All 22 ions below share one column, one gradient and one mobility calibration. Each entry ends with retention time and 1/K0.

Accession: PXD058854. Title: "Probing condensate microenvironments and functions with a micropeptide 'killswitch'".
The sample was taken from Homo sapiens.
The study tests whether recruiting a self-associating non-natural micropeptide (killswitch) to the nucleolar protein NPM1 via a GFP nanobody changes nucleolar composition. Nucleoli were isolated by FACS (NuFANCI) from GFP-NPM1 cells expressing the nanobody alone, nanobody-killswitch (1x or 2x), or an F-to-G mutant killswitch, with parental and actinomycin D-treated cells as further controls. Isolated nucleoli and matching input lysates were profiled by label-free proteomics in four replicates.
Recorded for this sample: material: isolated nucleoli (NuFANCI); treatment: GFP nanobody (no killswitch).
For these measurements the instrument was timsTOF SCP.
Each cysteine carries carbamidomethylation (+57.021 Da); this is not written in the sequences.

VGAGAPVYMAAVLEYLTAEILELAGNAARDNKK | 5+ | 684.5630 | 65.2 min | 0.938
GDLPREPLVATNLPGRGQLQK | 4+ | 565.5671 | 33.0 min | 0.840
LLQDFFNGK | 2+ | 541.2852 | 39.8 min | 0.837
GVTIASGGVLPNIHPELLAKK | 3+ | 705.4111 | 42.1 min | 0.931
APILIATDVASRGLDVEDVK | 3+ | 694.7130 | 44.5 min | 0.952
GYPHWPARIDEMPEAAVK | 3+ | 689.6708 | 36.8 min | 0.904
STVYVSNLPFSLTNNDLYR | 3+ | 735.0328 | 52.1 min | 0.912
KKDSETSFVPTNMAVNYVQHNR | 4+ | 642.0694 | 32.6 min | 0.909
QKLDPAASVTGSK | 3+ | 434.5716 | 16.8 min | 0.712
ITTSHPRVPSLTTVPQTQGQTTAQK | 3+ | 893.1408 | 26.4 min | 1.039
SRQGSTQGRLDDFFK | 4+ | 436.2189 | 28.2 min | 0.760
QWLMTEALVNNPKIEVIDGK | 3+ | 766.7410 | 48.9 min | 0.983
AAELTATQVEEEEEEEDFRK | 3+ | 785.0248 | 29.7 min | 1.015
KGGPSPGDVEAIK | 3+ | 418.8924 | 18.0 min | 0.729
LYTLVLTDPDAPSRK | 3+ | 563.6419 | 36.7 min | 0.819
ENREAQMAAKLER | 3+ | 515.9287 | 16.9 min | 0.810
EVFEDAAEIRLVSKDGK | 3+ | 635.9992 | 33.4 min | 0.871
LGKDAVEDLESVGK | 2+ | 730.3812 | 31.1 min | 0.981
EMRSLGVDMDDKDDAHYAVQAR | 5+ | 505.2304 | 26.7 min | 0.849
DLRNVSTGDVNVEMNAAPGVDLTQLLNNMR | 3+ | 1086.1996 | 59.4 min | 1.063
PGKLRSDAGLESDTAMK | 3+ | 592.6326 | 16.7 min | 0.820
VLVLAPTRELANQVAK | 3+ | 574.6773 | 37.2 min | 0.866